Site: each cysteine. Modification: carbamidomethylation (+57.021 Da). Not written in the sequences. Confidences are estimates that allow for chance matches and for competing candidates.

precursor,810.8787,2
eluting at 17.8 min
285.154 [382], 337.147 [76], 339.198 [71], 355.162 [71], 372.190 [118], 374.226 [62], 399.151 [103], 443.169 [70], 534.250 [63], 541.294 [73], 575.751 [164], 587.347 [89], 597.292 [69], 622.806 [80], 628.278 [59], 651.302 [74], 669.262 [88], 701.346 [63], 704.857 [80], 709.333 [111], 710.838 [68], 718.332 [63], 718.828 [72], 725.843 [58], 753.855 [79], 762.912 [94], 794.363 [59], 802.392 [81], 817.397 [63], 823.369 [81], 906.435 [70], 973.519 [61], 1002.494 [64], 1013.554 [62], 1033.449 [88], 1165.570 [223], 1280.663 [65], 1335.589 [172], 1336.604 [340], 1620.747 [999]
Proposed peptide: NAVSVDMSHFEWAK
Est. probability: 90%
PTMs: none | Elemental formula: C72H105N19O22S | Theoretical neutral mass: 1619.7402 Da | Error: +1.6 ppm | Intensity explained: 51% | Cleavages seen: 6 of 13 | From protein: Mitochondrial inner membrane i-AAA protease supercomplex subunit YME1 (YME1, P32795) | Residues: 502-515 | Organism: Saccharomyces cerevisiae | Order not fixed by the main ion series: D6-S8, H9-K14
Fragment assignments: 285.15 b3, 355.16 b4-NH3, 372.19 b4, 575.75 y9(2+), 709.33 y12-H2O(2+), 718.33 y12(2+), 718.83 y12(2+) 13C, 753.86 y13(2+), 817.40 y6, 1336.60 y11, 1620.75 prec

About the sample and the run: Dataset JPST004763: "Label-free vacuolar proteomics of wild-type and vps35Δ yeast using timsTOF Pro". The sample is from Saccharomyces cerevisiae. Conditions of this sample: strain: BY4741; material: isolated vacuoles; genotype: vps35 deletion; time: stationary phase. Protease used: trypsin. Acquisition instrument: timsTOF Pro.